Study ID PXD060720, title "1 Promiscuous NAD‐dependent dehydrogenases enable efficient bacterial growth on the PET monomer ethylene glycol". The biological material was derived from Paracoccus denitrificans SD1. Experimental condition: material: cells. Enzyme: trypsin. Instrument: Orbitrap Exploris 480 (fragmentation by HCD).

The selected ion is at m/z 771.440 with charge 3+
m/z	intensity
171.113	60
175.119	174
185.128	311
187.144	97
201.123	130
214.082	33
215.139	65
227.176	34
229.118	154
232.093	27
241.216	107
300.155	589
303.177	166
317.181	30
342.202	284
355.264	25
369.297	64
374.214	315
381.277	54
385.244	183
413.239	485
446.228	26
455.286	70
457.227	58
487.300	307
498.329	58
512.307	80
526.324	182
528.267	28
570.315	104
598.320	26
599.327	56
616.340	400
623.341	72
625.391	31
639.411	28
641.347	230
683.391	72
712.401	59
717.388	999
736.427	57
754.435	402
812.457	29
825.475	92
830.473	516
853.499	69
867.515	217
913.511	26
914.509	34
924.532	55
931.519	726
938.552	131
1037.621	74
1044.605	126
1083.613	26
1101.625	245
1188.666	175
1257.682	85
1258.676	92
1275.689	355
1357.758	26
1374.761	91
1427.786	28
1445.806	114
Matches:
  ALDILDLIAVSSGLTLTEIAQR (confidence 0.99)
Bonds covered: 20 of 21 | Organism: Paracoccus denitrificans | Measured neutral mass: 2311.298 Da | Residues whose order the peaks leave open: A1-L2
Peak identities: 171.113 internal-AV, 175.119 y1+, 185.128 b2+, 187.144 internal-LT-CO, 201.123 internal-LD-CO, 214.082 internal-SSG-H2O, 215.139 internal-LT, 227.176 internal-IL, 229.118 internal-LD, 232.093 internal-SSG, 300.155 b3+, 303.177 y2+, 342.202 internal-LDI, 374.214 y3+, 385.244 a4+, 413.239 b4+, 455.286 internal-LDIL, 457.227 internal-DILD, 487.300 y4+, 498.329 a5+, 526.324 b5+, 616.340 y5+, 623.341 b6-H2O+, 641.347 b6+, 717.388 y6+, 736.427 b7-H2O+, 754.435 b7+, 812.457 y7-H2O+, 830.473 y7+, 867.515 b8+, 913.511 y8-H2O+, 931.519 y8+, 938.552 b9+, 1037.621 b10+, 1044.605 y9+, 1083.613 y10-H2O+, 1101.625 y10+, 1188.666 y11+, 1257.682 y12-H2O+, 1258.676 y12-H2O+ 13C, 1275.689 y12+, 1374.761 y13+, 1427.786 y14-H2O+, 1445.806 y14+